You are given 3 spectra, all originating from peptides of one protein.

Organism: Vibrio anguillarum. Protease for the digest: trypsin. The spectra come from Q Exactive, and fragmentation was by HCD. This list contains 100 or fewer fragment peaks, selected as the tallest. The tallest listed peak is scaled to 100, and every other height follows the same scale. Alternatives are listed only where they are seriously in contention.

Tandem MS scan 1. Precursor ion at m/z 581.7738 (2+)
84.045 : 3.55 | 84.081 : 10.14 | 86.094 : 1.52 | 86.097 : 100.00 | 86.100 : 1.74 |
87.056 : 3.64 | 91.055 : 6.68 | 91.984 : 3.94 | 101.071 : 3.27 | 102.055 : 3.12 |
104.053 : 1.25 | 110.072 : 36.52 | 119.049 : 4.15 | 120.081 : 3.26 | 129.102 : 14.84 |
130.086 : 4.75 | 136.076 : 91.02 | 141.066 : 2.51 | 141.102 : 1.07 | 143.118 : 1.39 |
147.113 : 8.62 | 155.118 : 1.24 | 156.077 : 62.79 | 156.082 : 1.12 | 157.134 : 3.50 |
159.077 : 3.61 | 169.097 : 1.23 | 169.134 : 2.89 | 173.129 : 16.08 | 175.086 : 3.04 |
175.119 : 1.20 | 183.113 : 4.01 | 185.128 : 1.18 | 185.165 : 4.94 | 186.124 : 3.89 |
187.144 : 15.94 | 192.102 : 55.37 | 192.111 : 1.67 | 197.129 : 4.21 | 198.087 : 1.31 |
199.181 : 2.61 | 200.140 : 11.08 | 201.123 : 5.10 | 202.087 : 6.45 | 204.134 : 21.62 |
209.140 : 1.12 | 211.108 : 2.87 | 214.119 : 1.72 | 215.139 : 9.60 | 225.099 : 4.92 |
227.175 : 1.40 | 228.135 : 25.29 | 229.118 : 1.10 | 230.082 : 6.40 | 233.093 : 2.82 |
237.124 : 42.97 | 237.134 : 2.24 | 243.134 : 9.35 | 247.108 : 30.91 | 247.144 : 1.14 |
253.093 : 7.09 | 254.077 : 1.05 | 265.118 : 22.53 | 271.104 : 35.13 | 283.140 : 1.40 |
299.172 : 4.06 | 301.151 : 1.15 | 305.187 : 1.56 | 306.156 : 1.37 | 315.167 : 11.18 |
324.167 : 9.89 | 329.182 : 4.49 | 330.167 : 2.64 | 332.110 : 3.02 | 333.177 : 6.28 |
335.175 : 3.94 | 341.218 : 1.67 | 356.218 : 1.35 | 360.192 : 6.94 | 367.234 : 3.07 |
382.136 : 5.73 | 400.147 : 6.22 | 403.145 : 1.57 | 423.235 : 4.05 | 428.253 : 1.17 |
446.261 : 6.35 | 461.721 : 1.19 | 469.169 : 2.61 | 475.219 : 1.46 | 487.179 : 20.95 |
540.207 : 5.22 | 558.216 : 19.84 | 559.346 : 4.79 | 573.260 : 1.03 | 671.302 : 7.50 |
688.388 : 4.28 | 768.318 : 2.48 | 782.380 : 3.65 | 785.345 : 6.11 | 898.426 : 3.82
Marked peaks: 84.045 = Imm-E-H2O, 86.097 = Imm-L/I, 87.056 = Imm-N, 102.055 = Imm-E, 110.072 = Imm-H, 136.076 = Imm-Y, 141.066 = internal AS-H2O, 156.077 = y(1), 157.134 = internal LA-CO, 159.077 = internal AS, 185.128 = internal LA, 187.144 = internal TL-CO, 197.129 = internal TL-H2O, 200.140 = internal LN-CO, 215.139 = internal TL, 228.135 = internal LN, 237.124 = a(2), 247.108 = b(2)-H2O, 253.093 = y(2)-H2O, 265.118 = b(2), 271.104 = y(2), 299.172 = internal NLA, 329.182 = internal TLN, 332.110 = internal SED, 341.218 = internal LNL, 360.192 = b(3)-H2O, 382.136 = y(3)-H2O, 400.147 = y(3), 403.145 = internal ASED, 469.169 = y(4)-H2O, 475.219 = b(4)-NH3, 487.179 = y(4), 540.207 = y(5)-H2O, 558.216 = y(5), 573.260 = prec-NH3++, 671.302 = y(6), 768.318 = y(7)-NH3, 785.345 = y(7), 898.426 = y(8)
Best hit: YTLNLASEDH (prob. 99%)
Probably co-isolated: VSHVSTGGGASLELLEGK (3+), giving 147.113 = y(1), 204.134 = y(2), 324.167 = b(3), 333.177 = y(3), 423.235 = b(4), 446.261 = y(4), 559.346 = y(5), 688.388 = y(6), 782.380 = b(9)

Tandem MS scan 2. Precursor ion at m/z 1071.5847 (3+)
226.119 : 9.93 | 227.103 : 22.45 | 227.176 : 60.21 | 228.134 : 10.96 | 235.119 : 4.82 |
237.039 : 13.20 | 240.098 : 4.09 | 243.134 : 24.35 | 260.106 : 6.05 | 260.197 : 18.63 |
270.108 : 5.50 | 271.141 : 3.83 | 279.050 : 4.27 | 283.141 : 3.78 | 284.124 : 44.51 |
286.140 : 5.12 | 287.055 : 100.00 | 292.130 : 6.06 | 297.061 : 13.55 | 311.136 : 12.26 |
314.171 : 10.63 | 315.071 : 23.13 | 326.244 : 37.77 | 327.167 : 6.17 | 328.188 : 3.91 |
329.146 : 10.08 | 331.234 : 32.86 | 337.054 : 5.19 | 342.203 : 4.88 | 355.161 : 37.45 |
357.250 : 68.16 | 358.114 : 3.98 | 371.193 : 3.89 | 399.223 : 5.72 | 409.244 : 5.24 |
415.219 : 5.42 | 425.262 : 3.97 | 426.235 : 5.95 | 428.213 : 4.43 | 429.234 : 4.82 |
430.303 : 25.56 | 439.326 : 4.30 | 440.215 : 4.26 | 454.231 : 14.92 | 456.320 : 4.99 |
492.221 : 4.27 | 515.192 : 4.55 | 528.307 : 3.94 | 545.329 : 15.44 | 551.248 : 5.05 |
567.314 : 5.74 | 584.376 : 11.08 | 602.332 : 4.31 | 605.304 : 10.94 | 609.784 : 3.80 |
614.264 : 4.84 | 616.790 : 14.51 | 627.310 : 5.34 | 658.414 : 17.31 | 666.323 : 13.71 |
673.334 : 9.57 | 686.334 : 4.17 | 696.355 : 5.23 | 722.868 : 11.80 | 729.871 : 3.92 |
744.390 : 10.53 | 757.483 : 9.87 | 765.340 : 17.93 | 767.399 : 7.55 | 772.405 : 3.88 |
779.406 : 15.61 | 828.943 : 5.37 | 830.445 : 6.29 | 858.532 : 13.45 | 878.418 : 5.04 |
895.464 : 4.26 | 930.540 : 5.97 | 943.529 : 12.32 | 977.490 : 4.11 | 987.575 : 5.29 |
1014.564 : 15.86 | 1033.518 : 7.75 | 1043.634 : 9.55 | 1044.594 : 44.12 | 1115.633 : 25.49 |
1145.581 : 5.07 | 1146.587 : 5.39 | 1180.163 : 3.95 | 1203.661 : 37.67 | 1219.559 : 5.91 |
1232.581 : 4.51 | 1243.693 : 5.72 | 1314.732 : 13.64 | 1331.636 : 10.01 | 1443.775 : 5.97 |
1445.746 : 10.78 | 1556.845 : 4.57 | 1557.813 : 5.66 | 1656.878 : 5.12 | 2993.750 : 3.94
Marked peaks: 227.176 = b(2), 228.134 = internal GAV, 260.197 = y(2), 271.141 = internal AQA, 284.124 = internal PEG, 286.140 = internal DVA, 311.136 = internal EAQ-H2O, 314.171 = internal LEA, 326.244 = b(3), 328.188 = internal VLD, 329.146 = internal EAQ, 331.234 = y(3), 342.203 = internal VLE, 355.161 = internal PEGA, 371.193 = internal QEL, 399.223 = internal LDVA, 429.234 = internal TVLD, 430.303 = y(4), 439.326 = b(4), 454.231 = internal PEGAV, 492.221 = internal PHQE, 528.307 = y(5)-NH3, 545.329 = y(5), 567.314 = internal PEGAVL, 602.332 = b(10)++, 605.304 = internal PHQEL, 658.414 = y(6), 757.483 = y(7), 765.340 = internal PHQELC(+57.02), 779.406 = b(14)++, 828.943 = b(15)++, 858.532 = y(8), 930.540 = b(8), 987.575 = y(9), 1043.634 = b(9), 1044.594 = y(10), 1115.633 = y(11), 1203.661 = b(10), 1243.693 = y(12), 1314.732 = y(13), 1443.775 = y(14), 1556.845 = y(15), 1557.813 = b(14), 1656.878 = b(15)
Best hit: IIVLPHQELC(+57.02)PEGAVLEAQAGETVLDVALK (prob. 99%)

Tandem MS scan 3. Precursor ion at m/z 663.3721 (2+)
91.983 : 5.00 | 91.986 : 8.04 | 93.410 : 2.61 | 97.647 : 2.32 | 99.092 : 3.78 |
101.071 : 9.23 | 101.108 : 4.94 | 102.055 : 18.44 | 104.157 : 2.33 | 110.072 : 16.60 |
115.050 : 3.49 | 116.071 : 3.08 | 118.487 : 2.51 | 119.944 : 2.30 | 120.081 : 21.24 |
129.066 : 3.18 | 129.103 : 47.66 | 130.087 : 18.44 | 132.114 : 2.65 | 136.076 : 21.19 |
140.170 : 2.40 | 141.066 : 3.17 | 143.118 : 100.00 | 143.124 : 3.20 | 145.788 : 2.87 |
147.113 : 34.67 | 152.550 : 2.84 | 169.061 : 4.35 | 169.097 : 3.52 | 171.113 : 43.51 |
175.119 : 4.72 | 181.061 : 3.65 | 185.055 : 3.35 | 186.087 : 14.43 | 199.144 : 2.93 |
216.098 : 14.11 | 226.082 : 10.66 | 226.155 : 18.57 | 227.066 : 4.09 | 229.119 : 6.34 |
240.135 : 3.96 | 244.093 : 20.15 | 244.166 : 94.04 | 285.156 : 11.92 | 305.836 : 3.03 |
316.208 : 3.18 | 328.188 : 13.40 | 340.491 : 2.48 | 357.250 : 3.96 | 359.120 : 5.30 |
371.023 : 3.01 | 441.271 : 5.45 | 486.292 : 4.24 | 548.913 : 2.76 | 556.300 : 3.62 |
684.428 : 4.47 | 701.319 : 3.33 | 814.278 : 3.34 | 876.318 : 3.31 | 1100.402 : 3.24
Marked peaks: 101.108 = Imm-K, 102.055 = Imm-E, 129.103 = y(1)-H2O, 130.087 = y(1)-NH3, 143.118 = a(2), 147.113 = y(1), 171.113 = b(2), 186.087 = internal AN, 199.144 = internal VV, 216.098 = internal NE-CO, 226.082 = internal NE-H2O, 226.155 = y(2)-H2O, 229.119 = internal DL, 244.093 = internal NE, 244.166 = y(2), 285.156 = b(3), 328.188 = internal DLV, 357.250 = y(3), 359.120 = internal NED, 441.271 = internal LVVE, 486.292 = y(4), 684.428 = y(6)
Best hit: VANEDLVVEIPK (prob. 99%)

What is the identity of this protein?
2Fe-2S ferredoxin (fdx, A0A191W224).

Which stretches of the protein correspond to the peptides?
IIVLPHQELCPEGAVLEAQAGETVLDVALK (4-33), VANEDLVVEIPK (91-102), YTLNLASEDH (103-112).

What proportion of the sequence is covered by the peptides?
Coverage = 52/112 residues = 46%.